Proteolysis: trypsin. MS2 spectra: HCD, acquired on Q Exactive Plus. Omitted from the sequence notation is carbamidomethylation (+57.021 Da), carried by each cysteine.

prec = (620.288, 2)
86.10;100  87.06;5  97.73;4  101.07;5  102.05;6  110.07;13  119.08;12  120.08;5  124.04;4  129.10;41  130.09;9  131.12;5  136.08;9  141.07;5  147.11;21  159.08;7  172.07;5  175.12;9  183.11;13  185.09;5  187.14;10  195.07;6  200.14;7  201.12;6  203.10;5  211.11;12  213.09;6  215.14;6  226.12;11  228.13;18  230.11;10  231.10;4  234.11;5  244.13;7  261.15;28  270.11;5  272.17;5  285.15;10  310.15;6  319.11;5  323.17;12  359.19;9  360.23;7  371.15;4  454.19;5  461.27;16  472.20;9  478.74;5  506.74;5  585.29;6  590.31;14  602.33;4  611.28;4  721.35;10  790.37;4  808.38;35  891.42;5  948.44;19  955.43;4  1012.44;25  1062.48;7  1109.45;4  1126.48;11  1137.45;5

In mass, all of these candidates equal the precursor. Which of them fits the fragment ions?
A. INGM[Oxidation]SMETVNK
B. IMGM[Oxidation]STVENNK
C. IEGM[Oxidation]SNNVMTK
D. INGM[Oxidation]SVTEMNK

The answer is A. Matches (b and y ions) = 11 for A, 3 for B, 2 for C and 9 for D.

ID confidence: confident
Labelled peaks:
Imm-L/I: 86.10
Imm-N: 87.06
Imm-E: 102.05
y1-H2O: 129.10
y1-NH3: 130.09
y1: 147.11
NG internal: 172.07
TV-H2O internal: 183.11
a2: 200.14
TV internal: 201.12
ET-CO internal: 203.10
b2-NH3: 211.11
ET-H2O internal: 213.09
b2: 228.13
ET internal: 231.10
y2-NH3: 244.13
y2: 261.15
b3: 285.15
NGM[Oxidation] internal: 319.11
y4: 461.27
y5: 590.31
prec-H2O++: 611.28
y6: 721.35
y7-H2O: 790.37
y7: 808.38
y8-CH4SO: 891.42
y9-CH4SO: 948.44
y8: 955.43
y9: 1012.44
y10-CH4SO: 1062.48
y10-NH3: 1109.45
y10: 1126.48